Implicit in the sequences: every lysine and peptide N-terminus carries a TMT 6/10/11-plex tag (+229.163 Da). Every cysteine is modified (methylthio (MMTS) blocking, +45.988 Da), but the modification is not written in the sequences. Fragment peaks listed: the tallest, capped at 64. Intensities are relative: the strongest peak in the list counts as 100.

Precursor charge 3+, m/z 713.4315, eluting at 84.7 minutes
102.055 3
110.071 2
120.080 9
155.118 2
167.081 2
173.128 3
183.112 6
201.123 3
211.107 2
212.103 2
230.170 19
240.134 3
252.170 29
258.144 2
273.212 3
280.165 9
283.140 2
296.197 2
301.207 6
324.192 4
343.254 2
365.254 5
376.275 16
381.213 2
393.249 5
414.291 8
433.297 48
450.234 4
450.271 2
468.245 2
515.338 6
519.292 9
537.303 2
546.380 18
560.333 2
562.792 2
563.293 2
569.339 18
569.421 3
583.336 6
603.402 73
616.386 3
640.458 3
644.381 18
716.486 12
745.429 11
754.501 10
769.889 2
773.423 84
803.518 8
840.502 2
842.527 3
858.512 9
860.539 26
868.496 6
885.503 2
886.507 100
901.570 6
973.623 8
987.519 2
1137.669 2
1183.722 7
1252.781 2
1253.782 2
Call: AITQ(-nh3)ELPSLLGSIGLGK, 70%
Peak annotations: 102.055 Imm-E, 230.170 intact tag, 240.134 int. LGS-H2O, 258.144 int. LGS, 273.212 a1, 301.207 b1, 376.275 y1, 414.291 b2, 433.297 y2, 515.338 b3, 546.380 y3, 603.402 y4, 716.486 y5, 803.518 y6, 840.502 a6, 842.527 y7-H2O, 860.539 y7, 868.496 b6, 973.623 y8, 1252.781 y11-H2O, 1253.782 y11-H2O iso1

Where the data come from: Derived from Mus musculus. Recorded for this sample: strain: C57BL/6J; material: quadriceps muscle; extract: TiO2 phosphopeptide enrichment (acetyl-lysine flow-through); sex: female; mixed groups: young, aged, aged + Corylin, pooled reference. Digested with trypsin. Acquisition was done on Orbitrap Fusion Lumos.